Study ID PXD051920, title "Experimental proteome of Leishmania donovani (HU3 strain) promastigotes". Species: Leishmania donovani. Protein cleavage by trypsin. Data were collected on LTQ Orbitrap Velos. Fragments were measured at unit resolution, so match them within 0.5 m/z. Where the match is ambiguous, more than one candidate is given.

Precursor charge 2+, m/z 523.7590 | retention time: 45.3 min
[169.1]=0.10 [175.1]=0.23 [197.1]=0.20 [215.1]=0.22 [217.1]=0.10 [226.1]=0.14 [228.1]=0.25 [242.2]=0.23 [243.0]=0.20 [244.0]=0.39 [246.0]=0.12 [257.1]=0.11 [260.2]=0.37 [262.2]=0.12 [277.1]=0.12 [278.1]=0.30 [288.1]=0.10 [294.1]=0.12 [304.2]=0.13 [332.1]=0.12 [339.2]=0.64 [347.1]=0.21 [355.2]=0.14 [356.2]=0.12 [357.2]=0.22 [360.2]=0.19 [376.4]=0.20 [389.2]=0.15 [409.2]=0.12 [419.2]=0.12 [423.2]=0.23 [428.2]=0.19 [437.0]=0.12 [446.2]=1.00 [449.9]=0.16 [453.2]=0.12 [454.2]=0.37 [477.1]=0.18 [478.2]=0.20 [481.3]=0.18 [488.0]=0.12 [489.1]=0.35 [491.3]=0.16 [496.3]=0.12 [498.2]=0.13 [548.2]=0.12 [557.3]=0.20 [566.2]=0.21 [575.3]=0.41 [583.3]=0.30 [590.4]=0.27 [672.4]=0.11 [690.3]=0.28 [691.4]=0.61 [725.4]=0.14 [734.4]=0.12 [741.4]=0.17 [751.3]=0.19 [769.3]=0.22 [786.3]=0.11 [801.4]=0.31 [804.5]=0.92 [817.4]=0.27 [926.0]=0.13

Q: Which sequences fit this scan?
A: ELNDEGELK
ID confidence: 0.99

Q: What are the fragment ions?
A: 260.2 y2 | 389.2 y3 | 446.2 y4 | 575.3 y5 | 690.3 y6 | 804.5 y7 | 357.2 b3 | 242.2 y2-H2O | 428.2 y4-H2O | 557.3 y5-H2O | 786.3 y7-H2O | 339.2 b3-H2O | 454.2 b4-H2O | 583.3 b5-H2O | 769.3 b7-H2O | 215.1 a2

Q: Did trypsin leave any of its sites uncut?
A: No site was missed.

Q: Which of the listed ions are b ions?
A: b3.

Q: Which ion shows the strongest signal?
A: The peak at m/z 446.2 comes from y4, that is, the last 4 residues (GELK), charge 1+.